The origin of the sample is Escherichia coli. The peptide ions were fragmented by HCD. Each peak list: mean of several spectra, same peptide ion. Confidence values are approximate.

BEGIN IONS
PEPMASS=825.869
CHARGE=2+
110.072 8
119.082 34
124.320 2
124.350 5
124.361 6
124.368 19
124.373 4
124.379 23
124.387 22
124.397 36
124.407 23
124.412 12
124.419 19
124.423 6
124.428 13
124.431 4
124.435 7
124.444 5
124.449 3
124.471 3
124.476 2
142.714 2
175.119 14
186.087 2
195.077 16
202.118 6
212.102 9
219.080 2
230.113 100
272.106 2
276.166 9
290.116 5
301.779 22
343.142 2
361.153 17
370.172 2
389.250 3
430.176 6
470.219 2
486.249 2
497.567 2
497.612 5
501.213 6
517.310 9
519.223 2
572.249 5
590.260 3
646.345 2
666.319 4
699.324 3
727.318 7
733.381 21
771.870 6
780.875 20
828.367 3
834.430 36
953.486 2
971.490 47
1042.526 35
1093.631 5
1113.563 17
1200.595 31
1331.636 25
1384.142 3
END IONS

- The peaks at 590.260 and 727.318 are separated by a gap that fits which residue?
  The spacing comes out at 137.058. That corresponds to histidine (H), residue mass 137.059.

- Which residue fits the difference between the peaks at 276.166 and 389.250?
  The difference is 113.084, which corresponds to leucine or isoleucine (L/I), residue mass 113.084.

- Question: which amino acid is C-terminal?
  Arginine, i.e. R.

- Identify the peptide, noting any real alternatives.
  1) TQMSAAHT(ph)PEQITR, 99%

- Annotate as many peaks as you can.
  - y1, 175.119
- y2, 276.166
- y3, 389.250
- y4, 517.310
- y5, 646.345
- b2, 230.113
- b3, 361.153
- b5, 519.223
- b6, 590.260
- b7, 727.318
- b2-H2O, 212.102
- b3-H2O, 343.142
- b4-H2O, 430.176
- b5-H2O, 501.213
- b6-H2O, 572.249
- a2, 202.118
- a7, 699.324
- MSA-H2O internal, 272.106
- MSA internal, 290.116
- H immonium, 110.072

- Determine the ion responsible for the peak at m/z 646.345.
  The identity of the m/z 646.345 peak is y5: the last 5 residues (EQITR), charge 1+.

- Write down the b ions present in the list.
  b2, b3, b5, b6 and b7.

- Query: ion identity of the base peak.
  m/z 230.113 is b2: the first 2 residues (TQ), charge 1+.

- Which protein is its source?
  2-amino-3-ketobutyrate coenzyme A ligase (kbl, P0AB77), residues 369 to 382.